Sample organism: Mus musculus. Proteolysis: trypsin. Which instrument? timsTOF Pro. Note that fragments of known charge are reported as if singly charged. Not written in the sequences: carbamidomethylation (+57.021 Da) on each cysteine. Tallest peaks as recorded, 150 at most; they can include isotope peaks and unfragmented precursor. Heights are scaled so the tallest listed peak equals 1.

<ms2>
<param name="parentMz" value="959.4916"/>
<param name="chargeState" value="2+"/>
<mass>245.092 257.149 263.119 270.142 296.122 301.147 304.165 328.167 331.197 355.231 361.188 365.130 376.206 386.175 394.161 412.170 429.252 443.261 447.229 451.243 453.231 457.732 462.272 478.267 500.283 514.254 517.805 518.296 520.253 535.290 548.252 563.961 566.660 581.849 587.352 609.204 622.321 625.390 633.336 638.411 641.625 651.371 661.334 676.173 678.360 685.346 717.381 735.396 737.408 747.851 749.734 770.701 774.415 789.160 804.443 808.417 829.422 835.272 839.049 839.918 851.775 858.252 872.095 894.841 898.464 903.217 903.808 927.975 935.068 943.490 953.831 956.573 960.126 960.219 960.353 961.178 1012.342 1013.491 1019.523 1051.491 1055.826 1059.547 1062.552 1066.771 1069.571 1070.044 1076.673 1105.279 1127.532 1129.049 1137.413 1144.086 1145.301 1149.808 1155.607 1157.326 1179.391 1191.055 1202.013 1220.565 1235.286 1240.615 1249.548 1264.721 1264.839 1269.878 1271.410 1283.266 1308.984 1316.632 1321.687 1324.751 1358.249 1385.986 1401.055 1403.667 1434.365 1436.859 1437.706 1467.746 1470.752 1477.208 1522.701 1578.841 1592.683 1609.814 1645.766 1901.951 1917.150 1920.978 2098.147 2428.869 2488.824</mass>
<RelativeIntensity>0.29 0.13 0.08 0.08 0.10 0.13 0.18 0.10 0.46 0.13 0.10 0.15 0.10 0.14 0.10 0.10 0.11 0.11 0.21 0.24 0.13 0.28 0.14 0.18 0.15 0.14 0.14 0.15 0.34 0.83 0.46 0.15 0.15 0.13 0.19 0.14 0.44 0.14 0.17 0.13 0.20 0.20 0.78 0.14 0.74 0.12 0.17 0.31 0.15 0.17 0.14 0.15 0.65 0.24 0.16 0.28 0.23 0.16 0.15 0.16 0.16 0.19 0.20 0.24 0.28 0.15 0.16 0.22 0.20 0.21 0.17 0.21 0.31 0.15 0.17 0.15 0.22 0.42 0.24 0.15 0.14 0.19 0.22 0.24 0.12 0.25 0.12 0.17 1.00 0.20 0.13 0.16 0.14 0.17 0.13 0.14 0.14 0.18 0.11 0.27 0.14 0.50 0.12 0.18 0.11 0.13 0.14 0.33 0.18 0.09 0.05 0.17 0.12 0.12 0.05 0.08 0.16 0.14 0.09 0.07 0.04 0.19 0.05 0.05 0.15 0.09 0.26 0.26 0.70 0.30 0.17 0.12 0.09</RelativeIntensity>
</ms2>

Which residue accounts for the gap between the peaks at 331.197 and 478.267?
Observed 147.070, residue mass 147.068, matched to phenylalanine (F).

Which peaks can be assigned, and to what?
y3 at 331.197; y4 at 478.267; y5 at 535.290; y6 at 622.321; y7 at 735.396; y8 at 898.464; y9 at 1013.491; y10 at 1127.532; y11 at 1240.615; y13 at 1467.746; b3 at 304.165; b6 at 678.360; b5-NH3 at 548.252; b6-NH3 at 661.334; b7-NH3 at 774.415; internal VFN at 361.188

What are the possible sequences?
#1 GFVFNLINDYISGFSPK (prob. 99%)

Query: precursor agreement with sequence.
The theoretical value, m/z 959.4909, yields a relative error of +0.7 ppm.

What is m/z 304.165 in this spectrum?
The signal at m/z 304.165 is annotated b3: the first 3 residues (GFV), charge 1+.